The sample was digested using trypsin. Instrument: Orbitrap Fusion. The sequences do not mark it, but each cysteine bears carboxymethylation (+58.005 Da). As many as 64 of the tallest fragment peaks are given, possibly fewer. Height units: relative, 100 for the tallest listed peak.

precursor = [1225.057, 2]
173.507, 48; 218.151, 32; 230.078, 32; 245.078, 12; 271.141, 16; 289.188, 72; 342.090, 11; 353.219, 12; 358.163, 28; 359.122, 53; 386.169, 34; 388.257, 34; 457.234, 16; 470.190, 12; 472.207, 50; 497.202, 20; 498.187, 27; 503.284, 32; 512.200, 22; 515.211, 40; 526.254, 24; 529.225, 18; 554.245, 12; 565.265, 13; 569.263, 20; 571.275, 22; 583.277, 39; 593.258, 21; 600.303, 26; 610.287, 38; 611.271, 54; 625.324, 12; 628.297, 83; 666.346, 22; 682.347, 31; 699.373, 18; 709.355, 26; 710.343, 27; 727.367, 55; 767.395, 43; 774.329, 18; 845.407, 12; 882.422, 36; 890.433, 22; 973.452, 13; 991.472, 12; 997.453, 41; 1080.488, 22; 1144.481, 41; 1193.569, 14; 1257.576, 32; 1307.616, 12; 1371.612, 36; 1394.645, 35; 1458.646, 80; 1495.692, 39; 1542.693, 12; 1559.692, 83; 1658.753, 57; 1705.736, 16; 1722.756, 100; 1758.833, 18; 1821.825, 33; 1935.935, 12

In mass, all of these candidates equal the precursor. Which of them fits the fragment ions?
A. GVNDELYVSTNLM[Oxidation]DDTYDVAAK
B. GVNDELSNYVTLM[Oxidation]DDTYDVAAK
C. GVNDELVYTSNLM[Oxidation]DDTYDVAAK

GVNDELVYTSNLM[Oxidation]DDTYDVAAK, choice C.

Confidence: very high, 99%
Labelled peaks: y15 1722.756, y14 1559.692, b6 628.297, y13 1458.646, y3 289.188, y15-64 1658.753, b7 727.367, b6-17 611.271, internal-NDE 359.122, internal-NDEL 472.207, y7 767.395, y9 997.453, y10 1144.481, b5 515.211, y14-64 1495.692, b6-18 610.287, y12 1371.612, y8 882.422, y13-64 1394.645, b4 386.169, y4 388.257, y16 1821.825, internal-ND 230.078, y11 1257.576, y2 218.151, y5 503.284, internal-DEL 358.163, b7-17 710.343, b5-17 498.187, a6 600.303, b7-18 709.355, y6 666.346, y10-64 1080.488, b8 890.433, b5-18 497.202, a7 699.373, y15-17 1705.736, internal-DELV 457.234, b3 271.141, y11-64 1193.569, internal-DE 245.078, b9 991.472, y12-64 1307.616